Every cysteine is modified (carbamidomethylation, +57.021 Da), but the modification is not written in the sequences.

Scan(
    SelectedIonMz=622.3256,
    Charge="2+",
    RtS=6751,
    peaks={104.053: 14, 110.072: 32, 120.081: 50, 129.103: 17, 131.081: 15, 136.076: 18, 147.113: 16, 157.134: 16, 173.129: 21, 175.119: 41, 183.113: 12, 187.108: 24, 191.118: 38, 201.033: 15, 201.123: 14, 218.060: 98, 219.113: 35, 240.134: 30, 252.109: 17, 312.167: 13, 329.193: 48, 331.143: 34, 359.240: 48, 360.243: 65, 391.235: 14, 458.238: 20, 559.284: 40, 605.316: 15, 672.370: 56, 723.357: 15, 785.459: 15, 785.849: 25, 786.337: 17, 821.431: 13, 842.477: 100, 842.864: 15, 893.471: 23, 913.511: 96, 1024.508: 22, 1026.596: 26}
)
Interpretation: GCIAGLLTEPGR
P(correct): 99%
Other candidates: none found
Modified residues: only the fixed ones | Molecular formula: C52H90N16O17S | Monoisotopic mass: 1242.6391 Da | Explained intensity: 47% | Bond coverage: 9 of 11 | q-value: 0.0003 | From protein: Desmoplakin spectrin-like domain-containing protein (LOC107050955, A0A8V0Y0I0) | Location: 753-764 | Organism: Gallus gallus | Measured neutral mass: 1242.637 Da | Residues the ladder does not order: G1-C2, P10-G11
Peaks accounted for: [(175.12, "y(1)"), (329.19, "y(3)"), (458.24, "y(4)"), (559.28, "y(5)"), (672.37, "y(6)"), (785.46, "y(7)"), (842.48, "y(8)"), (913.51, "y(9)"), (1026.60, "y(10)"), (218.06, "b(2)"), (331.14, "b(3)"), (312.17, "y(3)-NH3")]

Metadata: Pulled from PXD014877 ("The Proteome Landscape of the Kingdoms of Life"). Sample details: organism: Gallus gallus; fraction: high-pH fraction 7. Cleavage enzyme: trypsin. Run on Q Exactive, fragmented with HCD.